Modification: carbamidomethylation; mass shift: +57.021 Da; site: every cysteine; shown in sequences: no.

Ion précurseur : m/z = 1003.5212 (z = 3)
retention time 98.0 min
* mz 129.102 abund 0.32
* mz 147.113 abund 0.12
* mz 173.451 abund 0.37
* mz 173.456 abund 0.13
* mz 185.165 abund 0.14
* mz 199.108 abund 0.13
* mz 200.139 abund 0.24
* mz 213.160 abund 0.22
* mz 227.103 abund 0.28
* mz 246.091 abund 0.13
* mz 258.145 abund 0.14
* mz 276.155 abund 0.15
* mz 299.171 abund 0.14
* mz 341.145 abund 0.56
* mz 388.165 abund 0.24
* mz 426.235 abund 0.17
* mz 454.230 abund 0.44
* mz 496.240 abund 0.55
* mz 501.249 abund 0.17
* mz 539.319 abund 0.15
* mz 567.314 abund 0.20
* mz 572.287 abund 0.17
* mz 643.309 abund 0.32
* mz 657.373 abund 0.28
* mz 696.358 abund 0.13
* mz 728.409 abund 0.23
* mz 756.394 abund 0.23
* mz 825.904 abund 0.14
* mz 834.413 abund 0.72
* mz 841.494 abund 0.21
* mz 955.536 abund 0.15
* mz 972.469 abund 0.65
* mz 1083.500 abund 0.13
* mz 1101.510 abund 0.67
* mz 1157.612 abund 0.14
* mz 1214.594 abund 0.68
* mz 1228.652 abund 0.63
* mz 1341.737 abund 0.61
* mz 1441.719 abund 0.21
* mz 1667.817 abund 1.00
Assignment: AKNPFVAINMAAIPENLLESELFGYEK
How sure: 99%
PTMs: none
Matched intensity: 88%
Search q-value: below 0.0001
Protein match: Signal-transduction regulatory protein (SMUL_0400, A0AA86E1F3)
Protein's organism: Sulfurospirillum multivorans
Measured neutral mass: 3007.542 Da
Labelled peaks:
- y1-H2O, 129.10
- y1, 147.11
- internal PE-CO, 199.11
- b2, 200.14
- internal PE, 227.10
- internal NM, 246.09
- y2-H2O, 258.15
- y2, 276.16
- internal AIN, 299.17
- internal PEN, 341.15
- internal NMAA, 388.17
- internal IPEN, 454.23
- y4, 496.24
- internal PENLL, 567.31
- y5, 643.31
- b6, 657.37
- internal PENLLE, 696.36
- b7, 728.41
- y6, 756.39
- y14-NH3(2+), 825.90
- y14(2+), 834.41
- b8, 841.49
- b9, 955.54
- y8, 972.47
- y9-H2O, 1083.50
- y9, 1101.51
- b11, 1157.61
- y10, 1214.59
- b12, 1228.65
- b13, 1341.74
- y12, 1441.72
- y14, 1667.82

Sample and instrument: Species listed for the study: Sulfurospirillum multivorans and Sulfurospirillum cavolei NBRC 109482. Sample conditions: material: cells; extract: crude extract, short SDS gel cleanup. Proteins were proteolysed with trypsin. Note that the data were acquired on Orbitrap Fusion with HCD fragmentation.